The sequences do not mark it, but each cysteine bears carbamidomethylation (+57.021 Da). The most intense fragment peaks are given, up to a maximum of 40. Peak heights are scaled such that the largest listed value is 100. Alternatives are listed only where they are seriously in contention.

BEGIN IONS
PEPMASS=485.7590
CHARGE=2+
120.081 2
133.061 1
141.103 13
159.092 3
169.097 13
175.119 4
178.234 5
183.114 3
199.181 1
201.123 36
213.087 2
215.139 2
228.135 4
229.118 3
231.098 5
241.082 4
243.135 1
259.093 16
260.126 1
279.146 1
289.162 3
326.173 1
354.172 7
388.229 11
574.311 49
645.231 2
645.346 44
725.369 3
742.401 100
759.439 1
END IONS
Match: DIPAWVNR
Probability correct: 99%
PTMs: none; Formula: C44H67N13O12; Calculated monoisotopic mass: 969.5032 Da; Share of listed intensity explained: 84%; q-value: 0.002; Precursor neutral mass: 969.503 Da; Order not fixed by the main ion series: D1-I2
Ions assigned:
742.401 y6
574.311 y4
645.346 y5
201.123 a2
169.097 int. PA
141.103 int. PA-CO
388.229 y3
175.119 y1
159.092 Imm-W
229.118 b2
289.162 y2
725.369 y6-NH3
279.146 y4-NH3²⁺
326.173 b3

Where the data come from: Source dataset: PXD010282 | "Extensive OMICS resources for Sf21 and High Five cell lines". Organisms in this study: Spodoptera frugiperda and Trichoplusia ni. Sample details: strain: High Five; material: cells; extract: tryptic peptides, high pH reversed-phase prefractionated; method: MaxQuant Andromeda peak list, HCD FTMS. Proteolysis was carried out with trypsin. Fragment m/z values are singly charged equivalents where a charge could be assigned, and as recorded otherwise.